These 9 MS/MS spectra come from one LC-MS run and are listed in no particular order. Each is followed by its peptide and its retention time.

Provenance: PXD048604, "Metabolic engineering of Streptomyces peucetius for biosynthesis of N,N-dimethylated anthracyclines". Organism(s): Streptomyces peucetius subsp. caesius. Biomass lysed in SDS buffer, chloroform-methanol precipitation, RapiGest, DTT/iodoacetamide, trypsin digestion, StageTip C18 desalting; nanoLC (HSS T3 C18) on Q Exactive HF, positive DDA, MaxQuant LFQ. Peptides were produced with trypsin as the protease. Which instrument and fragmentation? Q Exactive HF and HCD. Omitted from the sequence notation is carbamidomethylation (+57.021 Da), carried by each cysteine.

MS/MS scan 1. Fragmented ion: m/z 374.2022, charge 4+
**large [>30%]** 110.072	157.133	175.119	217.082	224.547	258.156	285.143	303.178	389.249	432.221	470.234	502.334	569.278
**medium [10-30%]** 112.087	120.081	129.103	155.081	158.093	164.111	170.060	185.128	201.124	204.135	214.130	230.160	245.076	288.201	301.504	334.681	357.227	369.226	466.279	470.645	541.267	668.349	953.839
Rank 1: RTPDATALVHEAGR
Chance of being right: 99%
Assignments: 110.072 imm(H); 112.087 imm(R-NH3); 157.133 int(AL-CO); 158.093 y1-NH3+; 175.119 y1+; 185.128 int(AL); 214.130 y2-H2O+; 230.160 a2+; 258.156 b2+; 285.143 y5++; 303.178 y3+; 334.681 y6++; 432.221 y4+; 470.234 b4+; 541.267 b5+; 569.278 y5+; 668.349 y6+
tR = 29.4 min

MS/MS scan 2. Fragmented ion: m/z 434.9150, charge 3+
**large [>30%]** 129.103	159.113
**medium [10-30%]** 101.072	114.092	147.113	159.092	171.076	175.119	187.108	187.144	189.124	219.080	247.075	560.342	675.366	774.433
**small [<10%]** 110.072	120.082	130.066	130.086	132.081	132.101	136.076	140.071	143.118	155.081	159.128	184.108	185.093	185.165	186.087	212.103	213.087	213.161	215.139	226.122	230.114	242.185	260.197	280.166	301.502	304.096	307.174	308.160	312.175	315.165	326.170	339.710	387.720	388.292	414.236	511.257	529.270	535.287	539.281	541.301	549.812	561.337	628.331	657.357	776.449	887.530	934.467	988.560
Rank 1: SVQTLVDGDKLK
Chance of being right: 99%
Assignments: 101.072 imm(Q); 129.103 y1-H2O+; 130.086 y1-NH3+; 147.113 y1+; 159.113 a2+; 185.165 int(LV-CO); 187.108 b2+; 187.144 int(TL-CO); 212.103 int(QT-H2O); 213.161 int(LV); 215.139 int(TL); 230.114 int(QT); 242.185 y2-H2O+; 260.197 y2+; 315.165 b3+; 387.720 y7++; 388.292 y3+; 414.236 int(GDKL); 549.812 y10-H2O++; 560.342 y5+; 657.357 y6-H2O+; 675.366 y6+; 774.433 y7+; 887.530 y8+; 988.560 y9+
tR = 33.3 min

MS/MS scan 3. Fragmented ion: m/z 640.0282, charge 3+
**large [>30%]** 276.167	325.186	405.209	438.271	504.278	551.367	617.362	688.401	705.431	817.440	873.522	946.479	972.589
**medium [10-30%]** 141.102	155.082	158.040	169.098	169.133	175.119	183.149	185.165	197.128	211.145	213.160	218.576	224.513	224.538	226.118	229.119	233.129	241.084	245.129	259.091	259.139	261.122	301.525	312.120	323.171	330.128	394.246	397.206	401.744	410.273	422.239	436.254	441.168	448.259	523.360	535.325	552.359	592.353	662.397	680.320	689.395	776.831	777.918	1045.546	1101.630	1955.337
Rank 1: IPAGVLPGPAVEEALVETR
Chance of being right: 98%
Assignments: 141.102 int(PA-CO); 155.082 int(PG); 169.098 int(PA); 175.119 y1+; 183.149 a2+; 185.165 int(VL-CO); 211.145 b2+; 213.160 int(VL); 226.118 int(PAG); 229.119 int(VE); 241.084 int(EE-H2O); 259.091 int(EE); 259.139 y2-NH3+; 276.167 y2+; 312.120 int(EEA-H2O); 323.171 int(PGPA); 325.186 int(PAGV); 330.128 int(EEA); 397.206 int(PAVE); 405.209 y3+; 410.273 a5+; 422.239 int(PGPAV); 438.271 b5+; 504.278 y4+; 535.325 int(PAGVLP); 617.362 y5+; 688.401 y6+; 705.431 b8+; 817.440 y7+; 873.522 b10+; 946.479 y8+; 972.589 b11+; 1045.546 y9+; 1101.630 b12+
tR = 61.6 min

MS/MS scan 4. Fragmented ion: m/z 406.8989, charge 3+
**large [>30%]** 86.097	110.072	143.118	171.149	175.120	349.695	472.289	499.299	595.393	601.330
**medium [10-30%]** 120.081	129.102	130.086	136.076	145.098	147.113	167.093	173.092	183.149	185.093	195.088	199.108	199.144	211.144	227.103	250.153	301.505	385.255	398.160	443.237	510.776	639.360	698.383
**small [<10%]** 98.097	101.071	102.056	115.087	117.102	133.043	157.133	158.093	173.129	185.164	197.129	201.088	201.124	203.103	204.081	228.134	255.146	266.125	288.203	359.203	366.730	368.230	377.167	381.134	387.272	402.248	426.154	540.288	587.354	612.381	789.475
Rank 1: VVCAGHPLPLR
Chance of being right: 99%
Assignments: 86.097 imm(L/I); 110.072 imm(H); 133.043 imm(C(cam)); 158.093 y1-NH3+; 171.149 a2+; 175.120 y1+; 199.144 b2+; 266.125 int(AGH); 288.203 y2+; 366.730 y6++; 368.230 y3-NH3+; 385.255 y3+; 426.154 int(CAGH); 510.776 y9++; 595.393 y5+; 789.475 y7+
tR = 31.3 min

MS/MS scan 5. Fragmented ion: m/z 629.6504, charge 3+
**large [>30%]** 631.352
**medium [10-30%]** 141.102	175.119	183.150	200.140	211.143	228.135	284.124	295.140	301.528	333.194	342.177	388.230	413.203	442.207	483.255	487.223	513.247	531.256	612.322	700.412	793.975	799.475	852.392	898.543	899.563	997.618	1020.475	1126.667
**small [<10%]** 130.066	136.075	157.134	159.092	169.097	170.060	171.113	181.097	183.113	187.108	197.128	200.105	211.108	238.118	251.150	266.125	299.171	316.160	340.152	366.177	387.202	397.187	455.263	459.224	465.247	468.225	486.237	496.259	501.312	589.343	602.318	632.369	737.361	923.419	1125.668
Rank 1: NINLPLSDPADGAEFWK
Chance of being right: 99%
Assignments: 159.092 imm(W); 200.140 a2+; 211.108 b2-NH3+; 228.135 b2+; 333.194 y2+; 342.177 b3+; 455.263 b4+; 737.361 y6+; 852.392 y7+; 923.419 y8+; 1020.475 y9+
Likely interfering peptide: VSIPLIHQVVVAQLAAAR/3 at m/z 629.05, with 175.119 y1+; 187.108 b2+; 388.230 y4+; 501.312 y5+; 700.412 y7+; 799.475 y8+; 898.543 y9+; 997.618 y10+
tR = 62.7 min

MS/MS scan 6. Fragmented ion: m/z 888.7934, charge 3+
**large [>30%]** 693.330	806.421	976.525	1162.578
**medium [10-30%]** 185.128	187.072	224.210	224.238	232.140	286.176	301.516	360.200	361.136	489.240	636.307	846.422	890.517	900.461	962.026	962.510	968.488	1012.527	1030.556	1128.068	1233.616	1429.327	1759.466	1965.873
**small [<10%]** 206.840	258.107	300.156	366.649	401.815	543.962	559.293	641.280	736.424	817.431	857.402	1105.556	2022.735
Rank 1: ALTSGDTVTLALSGSGAGEGLIGFEGAGR
Chance of being right: 99%
Assignments: 185.128 b2+; 187.072 int(GE); 232.140 y2+; 258.107 int(AGE); 286.176 b3+; 300.156 int(EGL); 360.200 y4+; 361.136 int(TSGD); 489.240 y5+; 636.307 y6+; 693.330 y7+; 806.421 y8+; 846.422 b9+; 976.525 y10+; 1012.527 b11-H2O+; 1030.556 b11+; 1105.556 y11+; 1162.578 y12+; 1233.616 y13+
tR = 62.8 min

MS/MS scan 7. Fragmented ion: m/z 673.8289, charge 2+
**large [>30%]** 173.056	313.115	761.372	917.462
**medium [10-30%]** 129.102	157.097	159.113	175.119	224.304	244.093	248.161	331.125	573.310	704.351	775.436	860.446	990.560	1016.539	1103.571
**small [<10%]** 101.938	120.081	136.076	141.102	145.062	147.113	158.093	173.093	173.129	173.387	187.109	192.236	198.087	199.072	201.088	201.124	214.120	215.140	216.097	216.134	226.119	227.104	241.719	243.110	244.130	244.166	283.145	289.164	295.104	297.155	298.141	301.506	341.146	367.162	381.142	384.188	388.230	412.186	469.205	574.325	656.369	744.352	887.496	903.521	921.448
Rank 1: DGASVGVGMGQVNR
Chance of being right: 99%
Assignments: 145.062 a2+; 158.093 y1-NH3+; 159.113 int(SV-CO); 173.056 b2+; 175.119 y1+; 187.109 int(SV); 214.120 int(VN); 216.097 a3+; 244.093 b3+; 289.164 y2+; 313.115 b4-H2O+; 331.125 b4+; 388.230 y3+; 412.186 b5-H2O+; 469.205 b6-H2O+; 573.310 y5+; 704.351 y6+; 744.352 y7-NH3+; 761.372 y7+; 860.446 y8+; 917.462 y9+; 1016.539 y10+; 1103.571 y11+
Likely interfering peptide: GVSLSKGGNVSLTK/2 at m/z 673.89, with 147.113 y1+; 157.097 b2+; 244.130 b3+; 248.161 y2+; 775.436 y8+; 903.521 y9+; 990.560 y10+
tR = 30.6 min

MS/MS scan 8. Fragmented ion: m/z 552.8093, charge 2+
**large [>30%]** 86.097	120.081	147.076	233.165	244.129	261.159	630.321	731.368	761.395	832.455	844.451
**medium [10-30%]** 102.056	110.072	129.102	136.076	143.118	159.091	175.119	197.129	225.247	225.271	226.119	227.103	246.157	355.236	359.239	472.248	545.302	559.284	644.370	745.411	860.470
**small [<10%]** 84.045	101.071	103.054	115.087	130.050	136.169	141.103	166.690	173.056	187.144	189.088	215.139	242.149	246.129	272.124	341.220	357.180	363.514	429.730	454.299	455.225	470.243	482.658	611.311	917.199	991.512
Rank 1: IFLTASPEAR
Chance of being right: 99%
Assignments: 84.045 imm(E-H2O); 86.097 imm(L/I); 102.056 imm(E); 120.081 imm(F); 175.119 y1+; 187.144 int(LT-CO); 197.129 int(LT-H2O); 215.139 int(LT); 227.103 int(PE); 233.165 a2+; 246.157 y2+; 261.159 b2+; 357.180 y7-H2O++; 455.225 y4-NH3+; 472.248 y4+; 559.284 y5+; 630.321 y6+; 731.368 y7+; 844.451 y8+; 991.512 y9+
tR = 38.7 min

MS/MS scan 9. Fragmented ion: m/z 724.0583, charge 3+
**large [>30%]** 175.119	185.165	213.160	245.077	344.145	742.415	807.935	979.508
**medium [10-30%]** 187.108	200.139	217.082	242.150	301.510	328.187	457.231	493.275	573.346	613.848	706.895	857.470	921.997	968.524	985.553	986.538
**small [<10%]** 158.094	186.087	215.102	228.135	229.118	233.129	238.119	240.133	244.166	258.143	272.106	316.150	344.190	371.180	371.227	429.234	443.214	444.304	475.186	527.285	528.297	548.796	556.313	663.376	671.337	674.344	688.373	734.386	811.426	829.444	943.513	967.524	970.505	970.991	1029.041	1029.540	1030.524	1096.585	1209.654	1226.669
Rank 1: LVDEVMASVLQPTVDELRR
Chance of being right: 99%
Assignments: 158.094 y1-NH3+; 175.119 y1+; 185.165 a2+; 187.108 int(SV); 213.160 b2+; 215.102 int(VD); 217.082 int(DE-CO); 229.118 int(EV); 240.133 int(ASV-H2O); 242.150 int(LQ); 245.077 int(DE); 258.143 int(ASV); 316.150 int(TVD); 328.187 b3+; 344.145 int(VDE); 371.227 int(ASVL); 429.234 a4+; 443.214 int(VDEV); 444.304 y3+; 457.231 b4+; 475.186 int(DEVM); 493.275 y8++; 548.796 y9-NH3++; 556.313 y4-NH3+; 573.346 y4+; 613.848 y10++; 663.376 y11++; 688.373 y5+; 706.895 y12++; 742.415 y13++; 807.935 y14++; 857.470 y15++; 921.997 y16++; 967.524 y8-H2O+; 968.524 y8-NH3+; 970.505 y17-H2O++; 970.991 y17-NH3++; 979.508 y17++; 985.553 y8+; 1029.041 y18++; 1029.540 y18++ isotope; 1096.585 y9-NH3+; 1209.654 y10-NH3+
tR = 62.1 min